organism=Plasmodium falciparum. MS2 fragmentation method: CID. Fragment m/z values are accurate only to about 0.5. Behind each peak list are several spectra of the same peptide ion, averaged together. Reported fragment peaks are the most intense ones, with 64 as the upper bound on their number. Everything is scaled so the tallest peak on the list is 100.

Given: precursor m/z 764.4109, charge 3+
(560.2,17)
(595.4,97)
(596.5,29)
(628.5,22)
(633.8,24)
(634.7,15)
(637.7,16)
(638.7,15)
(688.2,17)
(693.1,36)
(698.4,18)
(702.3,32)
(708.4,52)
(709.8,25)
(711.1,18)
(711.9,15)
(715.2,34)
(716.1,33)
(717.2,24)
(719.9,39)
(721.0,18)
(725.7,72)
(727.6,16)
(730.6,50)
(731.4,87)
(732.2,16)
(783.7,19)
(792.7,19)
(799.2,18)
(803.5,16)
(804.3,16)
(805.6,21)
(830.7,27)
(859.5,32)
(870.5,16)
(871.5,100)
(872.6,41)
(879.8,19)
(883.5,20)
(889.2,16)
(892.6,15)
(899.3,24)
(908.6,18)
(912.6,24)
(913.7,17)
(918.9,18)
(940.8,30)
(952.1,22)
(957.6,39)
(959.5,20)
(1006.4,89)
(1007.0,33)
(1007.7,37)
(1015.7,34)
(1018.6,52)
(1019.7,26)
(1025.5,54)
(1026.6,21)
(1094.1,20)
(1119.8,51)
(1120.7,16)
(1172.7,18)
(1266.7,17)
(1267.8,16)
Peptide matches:
- KQNKIDNALFTFYLPVHDK - 0.99
PTMs: none
Monoisotopic mass: 2290.2110 Da
Share of listed intensity explained: 36%
Protein: Plasmepsin IV (PMIV, Q8IM16)
Species: Plasmodium falciparum
Stretches of unproven order: K1-A8, P15-H17, D18-K19
Peak assignments: y5 (595.4) | y6 (708.4) | y7 (871.5) | y8 (1018.6) | y9 (1119.8) | y10 (1266.7) | y10++ (633.8) | b8 (912.6) | b10 (1172.7) | b11++ (637.7) | b12++ (711.1) | b13++ (792.7) | b17++ (1015.7) | b11-H2O++ (628.5) | y5 isotope (596.5) | y7 isotope (872.6) | b8 isotope (913.7) | y8 isotope (1019.7) | y9 isotope (1120.7) | y10 isotope (1267.8)